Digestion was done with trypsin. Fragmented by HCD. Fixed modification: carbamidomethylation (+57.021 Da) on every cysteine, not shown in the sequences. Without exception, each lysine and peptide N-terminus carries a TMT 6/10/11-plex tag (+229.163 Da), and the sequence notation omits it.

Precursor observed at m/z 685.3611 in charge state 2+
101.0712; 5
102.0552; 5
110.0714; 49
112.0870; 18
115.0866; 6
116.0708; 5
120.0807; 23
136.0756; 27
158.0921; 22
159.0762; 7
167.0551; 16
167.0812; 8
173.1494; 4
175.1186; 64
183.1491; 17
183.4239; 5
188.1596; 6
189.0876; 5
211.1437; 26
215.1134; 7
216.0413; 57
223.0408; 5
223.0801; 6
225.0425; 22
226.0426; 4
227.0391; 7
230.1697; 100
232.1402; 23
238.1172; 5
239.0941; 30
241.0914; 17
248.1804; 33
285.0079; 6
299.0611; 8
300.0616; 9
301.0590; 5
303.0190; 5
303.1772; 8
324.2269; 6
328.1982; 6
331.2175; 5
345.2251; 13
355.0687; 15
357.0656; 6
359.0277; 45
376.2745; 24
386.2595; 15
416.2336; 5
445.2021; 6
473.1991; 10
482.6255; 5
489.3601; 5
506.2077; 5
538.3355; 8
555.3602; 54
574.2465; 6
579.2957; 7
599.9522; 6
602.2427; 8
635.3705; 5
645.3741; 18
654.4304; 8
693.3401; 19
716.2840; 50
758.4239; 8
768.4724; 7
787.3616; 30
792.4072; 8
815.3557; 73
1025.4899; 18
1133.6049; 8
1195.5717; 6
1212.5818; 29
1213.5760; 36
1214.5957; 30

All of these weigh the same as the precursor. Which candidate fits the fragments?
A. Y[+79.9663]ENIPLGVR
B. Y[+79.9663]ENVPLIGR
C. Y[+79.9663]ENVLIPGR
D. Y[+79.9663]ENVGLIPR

B - Y[+79.9663]ENVPLIGR.

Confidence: near certain
Identified fragments:
* 175.12 = y1
* 232.14 = y2
* 345.23 = y3
* 555.36 = y5
* 654.43 = y6
* 768.47 = y7
* 473.20 = b1
* 602.24 = b2
* 716.28 = b3
* 815.36 = b4
* 1025.49 = b6
* 158.09 = y1-NH3
* 215.11 = y2-NH3
* 328.20 = y3-NH3
* 538.34 = y5-NH3
* 445.20 = a1
* 574.25 = a2
* 787.36 = a4
* 324.23 = int PLI
* 102.06 = immonium E
* 112.09 = immonium R-NH3
* 136.08 = immonium Y
* 216.04 = immonium Y(ph)
* 230.17 = cleaved tag